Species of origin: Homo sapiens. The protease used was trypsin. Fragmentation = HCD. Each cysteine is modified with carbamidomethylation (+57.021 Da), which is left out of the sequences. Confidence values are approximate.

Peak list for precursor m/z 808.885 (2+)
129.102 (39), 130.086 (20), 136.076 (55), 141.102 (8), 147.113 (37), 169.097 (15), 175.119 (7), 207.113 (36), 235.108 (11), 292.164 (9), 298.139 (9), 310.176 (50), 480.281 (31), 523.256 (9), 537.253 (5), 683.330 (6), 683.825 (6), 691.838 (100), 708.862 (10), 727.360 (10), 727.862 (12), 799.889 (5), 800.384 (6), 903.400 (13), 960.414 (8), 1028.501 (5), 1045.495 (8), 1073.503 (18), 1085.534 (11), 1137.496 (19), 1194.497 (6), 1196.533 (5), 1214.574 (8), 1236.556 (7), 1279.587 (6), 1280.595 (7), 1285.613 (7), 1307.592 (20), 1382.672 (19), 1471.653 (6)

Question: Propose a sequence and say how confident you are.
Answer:
#1 YAPAEGNRYDGIYK (firm)

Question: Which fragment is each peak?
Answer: [(147.113, "y1"), (310.176, "y2"), (480.281, "y4"), (1028.501, "y8"), (1085.534, "y9"), (1214.574, "y10"), (1285.613, "y11"), (1382.672, "y12"), (691.838, "y12++"), (727.360, "y13++"), (235.108, "b2"), (1137.496, "b10"), (1307.592, "b12"), (129.102, "y1-H2O"), (130.086, "y1-NH3"), (292.164, "y2-H2O"), (683.330, "y12-NH3++"), (207.113, "a2"), (799.889, "prec-H2O++"), (800.384, "prec-NH3++"), (141.102, "internal AP-CO"), (169.097, "internal AP"), (298.139, "internal PAE"), (136.076, "imm. Y"), (727.862, "y13++ M+1")]

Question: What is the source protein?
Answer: E3 ubiquitin-protein ligase UHRF1 (UHRF1, Q96T88), residues 547 to 560.

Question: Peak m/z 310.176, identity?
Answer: For m/z 310.176, the assignment is y2: the last 2 residues (YK), charge 1+.

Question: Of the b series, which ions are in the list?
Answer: b2, b10 and b12.

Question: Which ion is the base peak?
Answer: That peak, m/z 691.838, is y12++: the last 12 residues (PAEGNRYDGIYK), charge 2+.